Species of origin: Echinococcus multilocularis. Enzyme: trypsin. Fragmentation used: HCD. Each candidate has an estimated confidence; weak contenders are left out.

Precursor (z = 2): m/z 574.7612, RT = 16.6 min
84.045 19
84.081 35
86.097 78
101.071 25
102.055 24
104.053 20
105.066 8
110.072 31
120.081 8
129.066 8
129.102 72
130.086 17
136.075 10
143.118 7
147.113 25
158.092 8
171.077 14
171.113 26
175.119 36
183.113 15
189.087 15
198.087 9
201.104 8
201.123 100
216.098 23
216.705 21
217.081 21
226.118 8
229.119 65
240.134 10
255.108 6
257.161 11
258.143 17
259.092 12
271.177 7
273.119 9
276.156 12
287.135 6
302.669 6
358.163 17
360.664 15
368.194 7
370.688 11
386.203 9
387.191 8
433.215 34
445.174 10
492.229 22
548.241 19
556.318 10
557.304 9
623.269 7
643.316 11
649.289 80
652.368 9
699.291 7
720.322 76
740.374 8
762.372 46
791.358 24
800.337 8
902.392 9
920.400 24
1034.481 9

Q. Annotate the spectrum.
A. {"201.123": "a2", "720.322": "y6", "129.102": "y1-H2O", "229.119": "b2", "84.081": "Imm-K-NH3", "147.113": "y1", "920.400": "y8", "102.055": "Imm-E", "791.358": "y7", "492.229": "y4", "104.053": "Imm-M", "84.045": "Imm-E-H2O", "130.086": "y1-NH3", "358.163": "b3", "258.143": "y2-H2O", "360.664": "y6^2+", "276.156": "y2", "445.174": "internal-PMSE", "902.392": "y8-H2O", "387.191": "y3-H2O", "623.269": "y5"}

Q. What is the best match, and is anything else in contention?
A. {"VEEAPMSEEK": 0.99}

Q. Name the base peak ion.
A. m/z 201.123 represents a2, namely the first 2 residues (VE), charge 1+, minus CO.

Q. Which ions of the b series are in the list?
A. b2 and b3.